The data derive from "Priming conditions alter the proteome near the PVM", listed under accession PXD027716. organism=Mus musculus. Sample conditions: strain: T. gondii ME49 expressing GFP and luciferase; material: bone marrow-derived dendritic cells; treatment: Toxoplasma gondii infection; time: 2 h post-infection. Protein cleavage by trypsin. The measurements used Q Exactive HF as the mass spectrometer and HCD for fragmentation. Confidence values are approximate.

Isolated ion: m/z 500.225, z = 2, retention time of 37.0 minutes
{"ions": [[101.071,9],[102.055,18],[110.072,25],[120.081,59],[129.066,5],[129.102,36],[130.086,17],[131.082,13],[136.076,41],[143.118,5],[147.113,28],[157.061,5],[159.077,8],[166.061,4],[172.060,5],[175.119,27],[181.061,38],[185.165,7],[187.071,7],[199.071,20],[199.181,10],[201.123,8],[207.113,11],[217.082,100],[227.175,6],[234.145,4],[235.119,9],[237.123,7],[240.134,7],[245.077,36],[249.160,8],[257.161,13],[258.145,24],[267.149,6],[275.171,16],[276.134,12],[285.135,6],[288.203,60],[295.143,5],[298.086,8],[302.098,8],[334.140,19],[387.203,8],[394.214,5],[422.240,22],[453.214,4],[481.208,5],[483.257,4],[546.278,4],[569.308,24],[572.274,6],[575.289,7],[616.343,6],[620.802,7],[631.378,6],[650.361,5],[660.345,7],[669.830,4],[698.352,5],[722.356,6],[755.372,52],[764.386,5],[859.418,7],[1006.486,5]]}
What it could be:
- DEGEFFQK (99%)
Modified residues: none
Molecular formula: C45H62N10O16
Monoisotopic mass: 998.4345 Da
Intensity explained: 55%
Backbone bonds with an ion: 6 of 7
Protein match: Guanylate-binding protein 5 (Gbp5, Q8CFB4)
Location: 374-381
Species: Mus musculus
Observed mass: 998.435 Da
Order not shown by the fragments: D1-E2
Peak annotations: {"Imm-Q": 101.071, "Imm-E": 102.055, "Imm-F": 120.081, "y1-H2O+": 129.102, "y1-NH3+": 130.086, "y1+": 147.113, "int. EG-CO": 159.077, "int. EG": 187.071, "a2+": 217.082, "b2+": 245.077, "y2-H2O+": 257.161, "y2-NH3+": 258.145, "int. FF-CO": 267.149, "y2+": 275.171, "int. FQ": 276.134, "int. FF": 295.143, "b3+": 302.098, "int. GEF": 334.140, "y3+": 422.240, "int. GEFF": 481.208, "y4+": 569.308, "y5+": 698.352, "y6+": 755.372}